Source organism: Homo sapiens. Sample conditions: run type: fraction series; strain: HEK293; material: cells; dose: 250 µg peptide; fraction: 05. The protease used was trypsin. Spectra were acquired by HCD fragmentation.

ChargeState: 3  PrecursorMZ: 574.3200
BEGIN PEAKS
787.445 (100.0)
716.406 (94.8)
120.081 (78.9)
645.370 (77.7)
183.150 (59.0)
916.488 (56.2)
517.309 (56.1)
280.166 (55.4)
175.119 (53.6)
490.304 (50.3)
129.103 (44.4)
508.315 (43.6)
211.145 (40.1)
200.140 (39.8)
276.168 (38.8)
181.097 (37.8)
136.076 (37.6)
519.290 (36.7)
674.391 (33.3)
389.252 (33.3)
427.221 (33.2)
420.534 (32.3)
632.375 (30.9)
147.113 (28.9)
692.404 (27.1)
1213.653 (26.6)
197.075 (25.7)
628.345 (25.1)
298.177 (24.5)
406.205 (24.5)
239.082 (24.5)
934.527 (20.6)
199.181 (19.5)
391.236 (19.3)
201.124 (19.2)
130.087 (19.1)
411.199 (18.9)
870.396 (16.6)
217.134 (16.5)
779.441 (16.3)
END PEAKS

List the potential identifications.
PLPTVPSLEAAQQLTR [probable, 90%]

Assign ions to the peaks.
175.119	y1
183.150	a2
201.124	internal TV
211.145	b2
276.168	y2
280.166	internal PTV-H2O
298.177	internal PTV
389.252	y3
391.236	b4-H2O
427.221	internal PSLE
490.304	b5-H2O
508.315	b5
517.309	y4
628.345	y5-NH3
645.370	y5
674.391	b7-H2O
692.404	b7
716.406	y6
787.445	y7
916.488	y8
934.527	b9
1213.653	y11

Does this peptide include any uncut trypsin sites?
Missed cleavages: none.

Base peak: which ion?
The ion y7 accounts for m/z 787.445: the last 7 residues (AAQQLTR), charge 1+.